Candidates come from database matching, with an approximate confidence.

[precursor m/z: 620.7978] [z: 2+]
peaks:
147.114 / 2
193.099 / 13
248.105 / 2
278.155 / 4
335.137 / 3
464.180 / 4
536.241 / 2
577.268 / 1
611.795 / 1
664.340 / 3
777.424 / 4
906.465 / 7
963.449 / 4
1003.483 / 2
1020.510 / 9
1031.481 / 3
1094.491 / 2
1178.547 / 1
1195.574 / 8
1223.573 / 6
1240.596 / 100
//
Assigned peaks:
ion	m/z
y1	147.114
y2	278.155
y4	536.241
y5	664.340
y6	777.424
y7	906.465
y8	1020.510
b2	335.137
b3	464.180
b4	577.268
b7	963.449
b8	1094.491
y8-NH3	1003.483
a1	193.099
p-H2O²⁺	611.795
p	1240.596
Interpretation: [Carbamidomethyl]-YNEIKEEMK - 0.85
Calculated monoisotopic mass: 1239.5805 Da | Precursor mass error: +0.4 ppm | Intensity explained: 89% | Bonds covered: 7 of 8 | Protein: Elongation factor 1 alpha-like protein (C1K9U9) | Location: 165-173 | Neutral mass: 1239.581 Da

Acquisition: The sample is from Diplonema papillatum. The sample: strain: ATCC 50162; material: cells; medium: ocean salt medium with 1% horse serum and 0.04% yeast extract; time: late exponential phase. Protease for the digest: trypsin. Mass spectrometer: LTQ Orbitrap Elite. Multiply charged fragments may be listed at their singly charged m/z, since the data were charge-deconvoluted.